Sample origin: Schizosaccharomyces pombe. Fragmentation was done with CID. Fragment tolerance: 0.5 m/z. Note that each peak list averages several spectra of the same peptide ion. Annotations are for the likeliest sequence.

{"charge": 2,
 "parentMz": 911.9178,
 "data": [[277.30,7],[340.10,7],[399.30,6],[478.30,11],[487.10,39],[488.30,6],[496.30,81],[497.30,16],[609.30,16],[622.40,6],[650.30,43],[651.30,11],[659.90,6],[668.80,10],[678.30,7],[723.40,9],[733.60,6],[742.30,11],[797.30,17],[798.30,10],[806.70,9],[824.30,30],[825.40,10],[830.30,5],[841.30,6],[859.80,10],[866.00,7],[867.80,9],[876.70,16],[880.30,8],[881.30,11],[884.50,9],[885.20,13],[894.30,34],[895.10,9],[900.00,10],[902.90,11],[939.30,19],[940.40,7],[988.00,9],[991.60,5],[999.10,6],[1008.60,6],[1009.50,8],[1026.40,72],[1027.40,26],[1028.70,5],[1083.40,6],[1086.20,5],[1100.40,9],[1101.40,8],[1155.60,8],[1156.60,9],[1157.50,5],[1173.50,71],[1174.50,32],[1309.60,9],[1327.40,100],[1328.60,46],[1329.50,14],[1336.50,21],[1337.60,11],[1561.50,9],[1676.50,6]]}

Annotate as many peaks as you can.
399.30 → y3 +HDK
496.30 → y4 +P
609.30 → y5 +L
723.40 → y6 +N
824.30 → y7 +T
939.30 → y8 +D
1026.40 → y9 +S
1173.50 → y10 +F
1336.50 → y11 +Y
668.80 → y11(2+)
742.30 → y12(2+) +F
806.70 → y13(2+) +E
340.10 → b3 +Q(pyro)VE
487.10 → b4 +F
650.30 → b5 +Y
797.30 → b6 +F
1100.40 → b9 +SDT
1327.40 → b11 +NL
1561.50 → b13 +PH
1676.50 → b14 +D
1155.60 → y10-H2O
659.90 → y11-H2O(2+)
1083.40 → b9-NH3
902.90 → p-H2O(2+)
488.30 → b4 M+1
497.30 → y4 M+1
651.30 → b5 M+1
798.30 → b6 M+1
825.40 → y7 M+1
940.40 → y8 M+1
1027.40 → y9 M+1
1101.40 → b9 M+1
1174.50 → y10 M+1
1328.60 → b11 M+1
1337.60 → y11 M+1

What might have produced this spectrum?
Q(pyro)VEFYFSDTNLPHDK [near certain, 99%]

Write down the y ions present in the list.
y3, y4, y5, y6, y7, y8, y9, y10, y11, y12 and y13.

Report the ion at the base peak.
m/z 1327.40 is due to b11, that is, the first 11 residues (QVEFYFSDTNL), charge 1+.

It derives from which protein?
La protein homolog (sla1, P87058), residues 70 to 84.